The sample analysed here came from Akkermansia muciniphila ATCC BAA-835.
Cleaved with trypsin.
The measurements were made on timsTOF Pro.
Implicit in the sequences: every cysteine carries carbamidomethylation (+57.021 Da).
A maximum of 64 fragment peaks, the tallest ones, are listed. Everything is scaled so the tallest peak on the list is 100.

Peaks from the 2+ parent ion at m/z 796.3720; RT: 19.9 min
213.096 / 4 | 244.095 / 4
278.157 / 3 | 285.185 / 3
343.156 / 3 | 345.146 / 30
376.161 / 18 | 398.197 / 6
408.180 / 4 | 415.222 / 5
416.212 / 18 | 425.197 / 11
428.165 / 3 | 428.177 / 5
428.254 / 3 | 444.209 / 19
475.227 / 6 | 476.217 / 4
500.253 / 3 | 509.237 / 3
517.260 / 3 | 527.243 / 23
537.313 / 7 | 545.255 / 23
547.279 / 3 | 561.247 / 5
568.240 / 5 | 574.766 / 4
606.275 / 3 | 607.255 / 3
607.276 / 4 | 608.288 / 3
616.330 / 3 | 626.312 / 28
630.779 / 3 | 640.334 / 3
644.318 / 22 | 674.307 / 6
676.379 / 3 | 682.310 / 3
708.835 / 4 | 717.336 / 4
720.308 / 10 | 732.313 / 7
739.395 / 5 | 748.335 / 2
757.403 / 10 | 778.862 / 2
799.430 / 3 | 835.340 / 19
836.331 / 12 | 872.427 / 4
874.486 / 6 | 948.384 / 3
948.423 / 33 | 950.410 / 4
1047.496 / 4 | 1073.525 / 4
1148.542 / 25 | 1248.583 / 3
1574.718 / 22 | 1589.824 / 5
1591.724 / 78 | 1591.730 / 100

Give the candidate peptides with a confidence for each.
1. TGADVTVLDNMVYGH	0.99

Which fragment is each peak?
y2 213.096, y3 376.161, y4 475.227, y5 606.275, y6 720.308, y7 835.340, y8 948.423, y9 1047.496, y10 1148.542, y10^2 574.766, y13^2 717.336, b4 345.146, b5 444.209, b6 545.255, b7 644.318, b8 757.403, b9 872.427, y13-NH3^2 708.835, b6-H2O 527.243, b7-H2O 626.312, b8-H2O 739.395, a5 416.212, a6 517.260, a7 616.330, p 1591.730

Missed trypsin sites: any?
Missed sites: 0.

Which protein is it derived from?
UDP-glucose 4-epimerase (Amuc_1125, B2UR66), residues 23 to 37.